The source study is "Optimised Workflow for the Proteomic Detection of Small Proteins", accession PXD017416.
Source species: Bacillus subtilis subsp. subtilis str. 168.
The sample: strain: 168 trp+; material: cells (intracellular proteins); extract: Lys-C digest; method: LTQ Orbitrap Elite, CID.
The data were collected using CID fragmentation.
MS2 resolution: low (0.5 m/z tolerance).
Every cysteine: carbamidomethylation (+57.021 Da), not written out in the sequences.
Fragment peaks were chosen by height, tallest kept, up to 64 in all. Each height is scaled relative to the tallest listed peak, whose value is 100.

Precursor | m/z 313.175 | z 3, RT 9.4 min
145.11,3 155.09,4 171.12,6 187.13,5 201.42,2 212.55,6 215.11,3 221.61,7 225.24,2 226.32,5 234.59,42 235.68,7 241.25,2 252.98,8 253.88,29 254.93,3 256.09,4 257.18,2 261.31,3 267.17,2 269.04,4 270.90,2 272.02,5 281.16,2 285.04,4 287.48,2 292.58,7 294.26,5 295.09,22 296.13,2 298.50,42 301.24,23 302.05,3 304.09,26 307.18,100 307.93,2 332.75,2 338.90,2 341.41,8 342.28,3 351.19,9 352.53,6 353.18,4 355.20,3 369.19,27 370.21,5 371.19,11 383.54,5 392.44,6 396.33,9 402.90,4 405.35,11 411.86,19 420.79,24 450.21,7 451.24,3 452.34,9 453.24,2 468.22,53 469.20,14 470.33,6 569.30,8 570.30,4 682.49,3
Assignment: PGTITPHSK, very high, 99%
Modified residues: none
Chemical formula: C41H68N12O13
Monoisotopic mass: 936.5029 Da
Bonds covered: 7 of 8
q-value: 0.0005
Protein's organism: Bacillus subtilis
Peak identities: y3 (371.19), y4 (468.22), y4(2+) (234.59), y5 (569.30), y8(2+) (420.79), b2 (155.09), b3 (256.09), b4 (369.19), b8(2+) (396.33), y8-H2O(2+) (411.86), b4-H2O (351.19), parent-H2O(3+) (307.18), b4 13C (370.21), y4 13C (469.20), y5 13C (570.30)